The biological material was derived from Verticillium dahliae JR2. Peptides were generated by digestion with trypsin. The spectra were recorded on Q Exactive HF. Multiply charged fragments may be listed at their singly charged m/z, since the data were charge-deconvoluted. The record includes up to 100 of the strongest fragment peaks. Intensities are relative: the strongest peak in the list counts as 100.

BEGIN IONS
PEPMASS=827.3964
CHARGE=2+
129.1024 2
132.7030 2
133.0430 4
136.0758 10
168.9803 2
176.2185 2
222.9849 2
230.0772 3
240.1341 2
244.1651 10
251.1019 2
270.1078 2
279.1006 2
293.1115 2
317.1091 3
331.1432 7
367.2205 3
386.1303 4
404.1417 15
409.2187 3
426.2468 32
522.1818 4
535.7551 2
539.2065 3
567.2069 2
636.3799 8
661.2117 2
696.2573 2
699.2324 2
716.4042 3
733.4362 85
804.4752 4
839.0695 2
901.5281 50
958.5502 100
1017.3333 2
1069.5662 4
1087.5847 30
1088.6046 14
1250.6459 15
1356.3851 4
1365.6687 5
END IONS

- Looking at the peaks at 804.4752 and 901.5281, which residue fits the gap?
  Subtraction gives 97.0529, which matches the residue mass of proline (P) (97.0528).

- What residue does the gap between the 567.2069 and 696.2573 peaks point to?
  Spacing 129.0504 -> glutamate (E), residue mass 129.0426.

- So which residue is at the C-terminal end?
  Arginine [R].

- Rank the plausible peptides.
  SSNDYEGPAPPLPGPR - 0.99

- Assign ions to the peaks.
  426.2468 -> y4; 636.3799 -> y6; 733.4362 -> y7; 804.4752 -> y8; 901.5281 -> y9; 958.5502 -> y10; 1087.5847 -> y11; 1250.6459 -> y12; 1365.6687 -> y13; 404.1417 -> b4; 567.2069 -> b5; 696.2573 -> b6; 409.2187 -> y4-NH3; 716.4042 -> y7-NH3; 1069.5662 -> y11-H2O; 386.1303 -> b4-H2O; 539.2065 -> a5; 230.0772 -> int ND; 251.1019 -> int DY-CO; 279.1006 -> int DY; 293.1115 -> int YE; 317.1091 -> int SND; 522.1818 -> int NDYE; 136.0758 -> Y immonium

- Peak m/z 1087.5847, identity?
  The ion at m/z 1087.5847 is y11, corresponding to the last 11 residues (EGPAPPLPGPR), charge 1+.

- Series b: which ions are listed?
  b4, b5 and b6.

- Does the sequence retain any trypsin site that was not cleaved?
  The peptide contains none.

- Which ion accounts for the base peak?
  The ion y10 accounts for m/z 958.5502: the last 10 residues (GPAPPLPGPR), charge 1+.